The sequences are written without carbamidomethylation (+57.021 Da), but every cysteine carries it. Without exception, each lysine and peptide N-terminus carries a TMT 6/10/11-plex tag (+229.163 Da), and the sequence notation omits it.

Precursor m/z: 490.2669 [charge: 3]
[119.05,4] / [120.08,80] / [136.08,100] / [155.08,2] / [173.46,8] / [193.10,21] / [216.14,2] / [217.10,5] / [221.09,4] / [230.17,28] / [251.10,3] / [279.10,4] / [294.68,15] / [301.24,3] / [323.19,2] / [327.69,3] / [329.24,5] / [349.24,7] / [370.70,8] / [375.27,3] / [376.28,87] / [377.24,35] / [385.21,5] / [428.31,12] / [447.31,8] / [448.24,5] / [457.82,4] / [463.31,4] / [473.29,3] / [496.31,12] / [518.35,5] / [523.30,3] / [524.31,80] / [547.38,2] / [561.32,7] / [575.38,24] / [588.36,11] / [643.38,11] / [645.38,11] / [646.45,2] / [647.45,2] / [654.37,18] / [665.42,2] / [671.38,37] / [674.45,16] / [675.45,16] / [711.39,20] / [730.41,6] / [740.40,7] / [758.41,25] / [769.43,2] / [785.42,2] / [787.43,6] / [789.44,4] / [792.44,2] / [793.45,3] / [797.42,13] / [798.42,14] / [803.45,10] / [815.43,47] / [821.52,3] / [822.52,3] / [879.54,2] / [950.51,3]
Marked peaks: imm F at 120.08; imm Y at 136.08; int GY-CO at 193.10; int GY at 221.09; cleaved tag at 230.17; int YD-CO at 251.10; int YD at 279.10; y3++ at 327.69; a1 at 349.24; y1 at 376.28; b1 at 377.24; y2-H2O at 473.29; a2 at 496.31; b2 at 524.31; a3 at 643.38; y3 at 654.37; b3 at 671.38; y4 at 711.39; a4 at 730.41; b4-H2O at 740.40; b4 at 758.41; a5 at 787.43; b5-H2O at 797.42; y5 at 798.42; b5 at 815.43
ID: FFFSGYDK, 99%
Modifications: only the fixed ones; Explained intensity: 74%; Cleavages seen: 6 of 7; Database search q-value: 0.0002; Protein match: Carbonic anhydrase 4 (CA4, P22748); Location: 70-77; Taxon: Homo sapiens
Apparently also in the isolation window: VVFVFGPDK [z=3] - b2 at 428.31; b3 at 575.38; y3 at 588.36; y4 at 645.38; y5 at 792.44; b5 at 821.52

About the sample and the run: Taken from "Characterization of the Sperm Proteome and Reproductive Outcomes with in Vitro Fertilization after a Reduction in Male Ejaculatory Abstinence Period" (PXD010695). The sample was sourced from Homo sapiens. The sample: material: sperm from semen; clinical group: normal. Proteins were cut into peptides with trypsin. The fragmentation method was HCD, and the measurements were made on Orbitrap Fusion.